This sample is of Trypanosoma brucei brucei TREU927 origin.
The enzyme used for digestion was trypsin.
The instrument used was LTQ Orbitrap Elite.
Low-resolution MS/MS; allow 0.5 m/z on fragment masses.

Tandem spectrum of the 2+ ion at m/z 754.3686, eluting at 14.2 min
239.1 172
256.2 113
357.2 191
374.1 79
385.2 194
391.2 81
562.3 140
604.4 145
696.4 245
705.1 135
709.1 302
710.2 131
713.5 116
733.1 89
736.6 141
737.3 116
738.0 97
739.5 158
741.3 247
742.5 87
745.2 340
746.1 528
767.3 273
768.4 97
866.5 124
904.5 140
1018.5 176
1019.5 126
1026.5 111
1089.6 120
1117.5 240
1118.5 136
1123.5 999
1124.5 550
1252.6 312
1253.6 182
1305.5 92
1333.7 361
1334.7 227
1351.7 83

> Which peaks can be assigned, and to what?
y3 +SER (391.2), y5 +NV (604.4), y6 +Y (767.3), y7 +V (866.5), y8 +C[Carbamidomethyl] (1026.5), y9 +P (1123.5), y9^2 (562.3), y10 +E (1252.6), y11^2 +R (705.1), b2 +VR (256.2), b3 +E (385.2), b6 +PC[Carbamidomethyl]V (741.3), b7 +Y (904.5), b8 +N (1018.5), b9 +V (1117.5), b11 +SE (1333.7), y3-17 (374.1), b2-17 (239.1), a3 (357.2), precursor-18^2 (745.2), y6 M+1 (768.4), b8 M+1 (1019.5), b9 M+1 (1118.5), y9 M+1 (1124.5), y10 M+1 (1253.6), b11 M+1 (1334.7)

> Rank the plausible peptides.
VREPC[Carbamidomethyl]VYNVSER
Probability correct: 0.99

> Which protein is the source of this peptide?
TRUD domain-containing protein (Tb11.02.3800, Q385G9), residues 553 to 564.

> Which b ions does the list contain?
b2, b3, b6, b7, b8, b9 and b11.

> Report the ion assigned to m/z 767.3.
The ion y6 accounts for m/z 767.3: the last 6 residues (YNVSER), charge 1+.